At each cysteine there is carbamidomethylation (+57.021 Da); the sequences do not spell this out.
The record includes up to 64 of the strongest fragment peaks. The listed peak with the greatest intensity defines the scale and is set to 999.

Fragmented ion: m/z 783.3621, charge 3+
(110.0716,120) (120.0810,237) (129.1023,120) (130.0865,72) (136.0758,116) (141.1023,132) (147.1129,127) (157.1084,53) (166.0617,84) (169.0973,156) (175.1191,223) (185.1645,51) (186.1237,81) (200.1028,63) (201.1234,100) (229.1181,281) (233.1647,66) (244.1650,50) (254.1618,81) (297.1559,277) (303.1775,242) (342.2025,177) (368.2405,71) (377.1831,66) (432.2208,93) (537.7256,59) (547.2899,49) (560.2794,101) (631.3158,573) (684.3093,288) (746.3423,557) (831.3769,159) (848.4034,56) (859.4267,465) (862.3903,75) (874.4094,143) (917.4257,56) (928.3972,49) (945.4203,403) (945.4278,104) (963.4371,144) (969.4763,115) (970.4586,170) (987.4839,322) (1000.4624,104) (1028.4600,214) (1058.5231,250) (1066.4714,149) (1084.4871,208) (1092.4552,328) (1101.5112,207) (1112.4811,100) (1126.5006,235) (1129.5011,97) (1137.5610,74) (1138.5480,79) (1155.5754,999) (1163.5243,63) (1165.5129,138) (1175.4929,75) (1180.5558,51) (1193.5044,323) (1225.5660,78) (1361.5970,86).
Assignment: RPPW(diox)DFNM(ox)TPAQLDAQEQR
Match confidence: probable
Could also be: none found
Precursor error: -0.3 ppm | Intensity explained: 73% | Bonds covered: 15 of 18 | Organism: Spodoptera frugiperda | Precursor neutral mass: 2347.064 Da | Stretches of unproven order: R1-P2, P3-D5
Explained peaks:
120.0810 immonium F
141.1023 PA-28 internal
157.1084 y1-18
169.0973 PA internal
175.1191 y1
200.1028 AQ internal
201.1234 LD-28 internal
229.1181 LD internal
254.1618 b2
297.1559 PAQ internal
303.1775 y2
432.2208 y3
537.7256 b8-18(2+)
560.2794 y4
631.3158 y5
684.3093 b5
746.3423 y6
831.3769 b6
859.4267 y7
917.4257 a7
928.3972 b7-17
945.4203 b7
969.4763 y8-18
970.4586 y8-17
987.4839 y8
1028.4600 b8-64
1058.5231 y9
1092.4552 b8
1129.5011 b9-64
1137.5610 y10-18
1138.5480 y10-17
1155.5754 y10
1165.5129 a9
1175.4929 b9-18
1193.5044 b9
1361.5970 b11

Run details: Organisms in this study: Spodoptera frugiperda and Trichoplusia ni. Recorded for this sample: strain: Sf21; material: cells; extract: tryptic peptides, high pH reversed-phase prefractionated; method: MaxQuant Andromeda peak list, HCD FTMS. Cleaved with trypsin. Peaks come from MaxQuant's processed lists, in which most multiply charged fragments are given as 1+.